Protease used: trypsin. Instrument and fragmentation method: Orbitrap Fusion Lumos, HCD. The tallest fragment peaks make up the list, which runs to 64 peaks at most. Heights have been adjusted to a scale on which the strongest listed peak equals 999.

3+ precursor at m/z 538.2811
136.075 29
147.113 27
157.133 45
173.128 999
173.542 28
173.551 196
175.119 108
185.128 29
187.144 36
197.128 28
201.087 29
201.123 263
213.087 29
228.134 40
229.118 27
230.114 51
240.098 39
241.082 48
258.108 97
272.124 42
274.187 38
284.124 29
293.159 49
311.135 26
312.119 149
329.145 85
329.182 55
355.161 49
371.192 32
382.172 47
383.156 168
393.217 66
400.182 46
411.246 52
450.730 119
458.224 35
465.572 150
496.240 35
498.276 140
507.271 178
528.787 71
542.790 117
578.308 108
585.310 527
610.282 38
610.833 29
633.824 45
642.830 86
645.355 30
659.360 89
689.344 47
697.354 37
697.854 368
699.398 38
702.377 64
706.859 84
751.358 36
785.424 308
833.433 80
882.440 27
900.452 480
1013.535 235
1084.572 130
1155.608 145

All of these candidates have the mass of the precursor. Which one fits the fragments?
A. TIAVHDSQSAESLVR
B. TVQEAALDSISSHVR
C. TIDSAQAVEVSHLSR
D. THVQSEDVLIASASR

Result: B, TVQEAALDSISSHVR. Matches (b and y ions) = 2 for A, 21 for B, 1 for C and 1 for D.

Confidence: 99%
Labelled peaks:
* 157.13 = AL-CO internal
* 173.13 = a2+
* 175.12 = y1+
* 185.13 = AL internal
* 201.09 = EA internal
* 201.12 = b2+
* 228.13 = VQ internal
* 229.12 = LD internal
* 230.11 = QE-CO internal
* 240.10 = QE-H2O internal
* 258.11 = QE internal
* 272.12 = EAA internal
* 274.19 = y2+
* 293.16 = y5++
* 311.14 = QEA-H2O internal
* 329.15 = QEA internal
* 329.18 = b3+
* 371.19 = AALD internal
* 393.22 = y7++
* 400.18 = QEAA internal
* 411.25 = y3+
* 450.73 = y8++
* 458.22 = b4+
* 498.28 = y4+
* 507.27 = y9++
* 542.79 = y10++
* 578.31 = y11++
* 585.31 = y5+
* 633.82 = y12-H2O++
* 642.83 = y12++
* 697.85 = y13-H2O++
* 706.86 = y13++
* 785.42 = y7+
* 882.44 = y8-H2O+
* 900.45 = y8+
* 1013.54 = y9+
* 1084.57 = y10+
* 1155.61 = y11+